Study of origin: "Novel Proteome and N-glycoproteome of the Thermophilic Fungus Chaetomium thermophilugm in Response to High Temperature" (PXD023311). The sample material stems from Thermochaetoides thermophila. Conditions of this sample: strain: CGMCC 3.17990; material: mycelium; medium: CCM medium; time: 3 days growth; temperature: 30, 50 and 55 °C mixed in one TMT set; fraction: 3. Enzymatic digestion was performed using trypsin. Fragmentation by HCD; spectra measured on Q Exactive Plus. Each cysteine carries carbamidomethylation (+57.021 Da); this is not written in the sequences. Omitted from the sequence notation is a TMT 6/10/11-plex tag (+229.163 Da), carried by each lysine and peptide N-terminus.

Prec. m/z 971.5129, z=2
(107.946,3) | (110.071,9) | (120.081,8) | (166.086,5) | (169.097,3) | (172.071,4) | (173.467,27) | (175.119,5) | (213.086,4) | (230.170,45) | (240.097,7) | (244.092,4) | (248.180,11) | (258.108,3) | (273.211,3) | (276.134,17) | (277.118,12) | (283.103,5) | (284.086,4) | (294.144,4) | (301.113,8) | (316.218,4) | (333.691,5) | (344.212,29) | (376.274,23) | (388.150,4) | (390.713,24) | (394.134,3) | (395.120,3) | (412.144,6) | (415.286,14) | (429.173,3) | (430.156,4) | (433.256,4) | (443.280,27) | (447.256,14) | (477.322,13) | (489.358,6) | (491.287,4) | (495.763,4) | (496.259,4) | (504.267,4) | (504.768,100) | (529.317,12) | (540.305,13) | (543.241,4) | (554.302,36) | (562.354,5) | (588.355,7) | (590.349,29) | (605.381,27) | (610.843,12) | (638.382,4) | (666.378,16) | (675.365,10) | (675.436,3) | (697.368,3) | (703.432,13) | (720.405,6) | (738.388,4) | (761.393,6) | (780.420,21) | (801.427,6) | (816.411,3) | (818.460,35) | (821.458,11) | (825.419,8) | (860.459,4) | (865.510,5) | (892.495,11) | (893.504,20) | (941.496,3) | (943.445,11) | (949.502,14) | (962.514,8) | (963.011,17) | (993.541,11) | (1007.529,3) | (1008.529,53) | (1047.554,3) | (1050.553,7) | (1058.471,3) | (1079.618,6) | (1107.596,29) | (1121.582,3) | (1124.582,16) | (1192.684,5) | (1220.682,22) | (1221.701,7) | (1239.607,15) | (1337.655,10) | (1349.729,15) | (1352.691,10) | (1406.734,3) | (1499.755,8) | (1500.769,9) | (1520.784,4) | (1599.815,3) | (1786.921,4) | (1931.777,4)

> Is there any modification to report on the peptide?
Negative.

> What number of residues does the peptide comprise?
Number of residues: 13.

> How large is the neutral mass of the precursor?
1941.011 Da [(m/z − 1.00728) × 2].

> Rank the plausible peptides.
NVFIDMTATDQTK [probable]

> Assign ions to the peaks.
y1 (376.274), y2 (477.322), y3 (605.381), y4 (720.405), y5 (821.458), y6 (892.495), y7 (993.541), y8 (1124.582), y9 (1239.607), y10 (1352.691), y11 (1499.755), b1 (344.212), b2 (443.280), b3 (590.349), b4 (703.432), b5 (818.460), b6 (949.502), b7 (1050.553), b8 (1121.582), b10 (1337.655), y3-17 (588.355), b5-17 (801.427), a1 (316.218), a2 (415.286), a3 (562.354), a4 (675.436), p-18^2 (962.514), p-17^2 (963.011), immonium F (120.081), whole tag (230.170), y11 13C (1500.769)